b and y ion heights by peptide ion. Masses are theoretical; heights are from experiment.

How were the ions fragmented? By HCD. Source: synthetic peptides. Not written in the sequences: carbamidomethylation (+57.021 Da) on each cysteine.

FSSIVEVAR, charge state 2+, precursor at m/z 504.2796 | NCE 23
175.119 3.0 <y(1)>
235.108 43.0 <b(2)>
246.156 6.0 <y(2)>
287.171 5.0 <y(5)++>
322.140 8.0 <b(3)>
343.713 2.0 <y(6)++>
345.224 10.0 <y(3)>
387.229 9.0 <y(7)++>
430.745 3.0 <y(8)++>
435.224 9.0 <b(4)>
474.267 43.0 <y(4)>
534.292 5.0 <b(5)>
573.336 100.0 <y(5)>
663.335 2.0 <b(6)>
686.420 24.0 <y(6)>
773.452 90.0 <y(7)>
860.484 27.0 <y(8)>

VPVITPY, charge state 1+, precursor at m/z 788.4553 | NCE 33
182.081 3.0 <y(1)>
197.128 98.0 <b(2)>
279.134 100.0 <y(2)>
296.197 86.0 <b(3)>
380.182 39.0 <y(3)>
409.281 53.0 <b(4)>
510.329 53.0 <b(5)>
607.381 2.0 <b(6)>
689.387 4.0 <y(6)>

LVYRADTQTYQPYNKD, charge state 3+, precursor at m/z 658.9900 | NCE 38
134.045 6.8 <y(1)>
213.160 28.8 <b(2)>
262.140 39.0 <y(2)>
318.653 15.3 <y(5)++>
376.183 52.5 <y(3)>
474.251 1.7 <b(8)++>
524.775 3.4 <b(9)++>
532.324 10.2 <b(4)>
539.246 20.3 <y(4)>
603.361 5.1 <b(5)>
606.306 5.1 <b(10)++>
636.299 100.0 <y(5)>
718.388 49.1 <b(6)>
764.357 3.4 <y(6)>
800.374 1.7 <y(13)++>
819.436 28.8 <b(7)>
927.421 5.1 <y(7)>
947.495 35.6 <b(8)>
1028.468 3.4 <y(8)>
1048.542 28.8 <b(9)>
1211.605 6.8 <b(10)>
1339.664 5.1 <b(11)>